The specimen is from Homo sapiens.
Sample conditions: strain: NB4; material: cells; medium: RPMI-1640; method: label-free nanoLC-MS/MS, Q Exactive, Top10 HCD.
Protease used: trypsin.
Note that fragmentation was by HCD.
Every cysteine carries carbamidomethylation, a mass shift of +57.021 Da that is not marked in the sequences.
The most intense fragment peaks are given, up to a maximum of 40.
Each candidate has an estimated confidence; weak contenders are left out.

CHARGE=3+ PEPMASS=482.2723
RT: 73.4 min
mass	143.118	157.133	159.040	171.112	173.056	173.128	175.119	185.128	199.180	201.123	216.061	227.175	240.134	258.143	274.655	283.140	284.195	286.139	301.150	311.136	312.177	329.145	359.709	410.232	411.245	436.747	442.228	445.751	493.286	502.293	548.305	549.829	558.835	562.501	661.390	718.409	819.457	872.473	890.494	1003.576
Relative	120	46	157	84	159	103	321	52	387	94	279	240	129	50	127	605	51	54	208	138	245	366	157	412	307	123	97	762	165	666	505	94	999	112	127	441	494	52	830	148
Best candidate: [+43.0058]-DGILLATGLHVHR (prob. 0.99)
Formula: C63H105N21O18 | Calculated monoisotopic mass: 1443.7946 Da | Backbone bonds with an ion: 12 of 12 | Precursor neutral mass: 1443.795 Da | Order not shown by the fragments: none
What each peak is:
| m/z | ion |
|---|---|
| 175.12 | y1 |
| 312.18 | y2 |
| 411.25 | y3 |
| 548.31 | y4 |
| 274.66 | y4²⁺ |
| 661.39 | y5 |
| 718.41 | y6 |
| 359.71 | y6²⁺ |
| 819.46 | y7 |
| 410.23 | y7²⁺ |
| 890.49 | y8 |
| 445.75 | y8²⁺ |
| 1003.58 | y9 |
| 502.29 | y9²⁺ |
| 558.84 | y10²⁺ |
| 159.04 | b1 |
| 216.06 | b2 |
| 329.15 | b3 |
| 442.23 | b4 |
| 436.75 | y8-H2O²⁺ |
| 493.29 | y9-H2O²⁺ |
| 549.83 | y10-H2O²⁺ |
| 311.14 | b3-H2O |
| 301.15 | a3 |
| 143.12 | int. GI-CO |
| 157.13 | int. LA-CO |
| 171.11 | int. GI |
| 185.13 | int. LA |
| 199.18 | int. IL-CO |
| 227.18 | int. IL |
| 284.20 | int. GIL |